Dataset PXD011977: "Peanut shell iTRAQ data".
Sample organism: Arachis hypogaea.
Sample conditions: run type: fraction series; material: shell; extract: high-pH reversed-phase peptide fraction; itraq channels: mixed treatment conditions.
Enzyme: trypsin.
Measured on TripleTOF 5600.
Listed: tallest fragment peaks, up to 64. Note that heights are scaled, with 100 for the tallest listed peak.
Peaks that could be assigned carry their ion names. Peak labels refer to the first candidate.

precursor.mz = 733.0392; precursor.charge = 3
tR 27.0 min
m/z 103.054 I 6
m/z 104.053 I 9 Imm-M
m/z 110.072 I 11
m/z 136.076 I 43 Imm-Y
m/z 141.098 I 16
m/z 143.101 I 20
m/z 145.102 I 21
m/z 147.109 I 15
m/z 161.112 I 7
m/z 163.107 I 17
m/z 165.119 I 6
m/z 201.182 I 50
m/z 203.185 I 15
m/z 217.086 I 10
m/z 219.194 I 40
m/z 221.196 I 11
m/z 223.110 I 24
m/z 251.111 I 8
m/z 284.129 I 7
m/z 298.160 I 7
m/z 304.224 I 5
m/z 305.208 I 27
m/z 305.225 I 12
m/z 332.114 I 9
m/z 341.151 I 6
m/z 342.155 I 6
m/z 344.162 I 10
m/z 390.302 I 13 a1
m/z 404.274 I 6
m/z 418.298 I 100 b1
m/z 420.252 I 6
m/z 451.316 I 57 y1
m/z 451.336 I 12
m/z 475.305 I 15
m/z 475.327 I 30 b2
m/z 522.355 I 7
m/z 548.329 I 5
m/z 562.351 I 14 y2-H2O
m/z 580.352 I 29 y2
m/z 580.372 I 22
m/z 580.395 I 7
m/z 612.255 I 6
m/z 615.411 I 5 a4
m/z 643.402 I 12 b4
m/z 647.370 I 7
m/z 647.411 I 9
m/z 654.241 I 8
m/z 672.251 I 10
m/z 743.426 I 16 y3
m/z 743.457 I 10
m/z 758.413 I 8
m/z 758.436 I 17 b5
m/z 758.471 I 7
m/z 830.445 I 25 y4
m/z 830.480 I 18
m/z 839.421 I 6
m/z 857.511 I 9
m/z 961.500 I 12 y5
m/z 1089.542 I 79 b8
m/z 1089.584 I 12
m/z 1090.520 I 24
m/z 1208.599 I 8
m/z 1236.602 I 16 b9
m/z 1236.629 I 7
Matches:
#1 [iTRAQ8plex]-IGPADTDDFMSYEK[iTRAQ8plex]	99%
Monoisotopic mass: 2196.0870 Da; Precursor mass error: +4.0 ppm; Explained intensity: 45%; Cleavages seen: 10 of 13; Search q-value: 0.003; Observed mass: 2196.096 Da; Residues the ladder does not order: P3-A4, T6-D8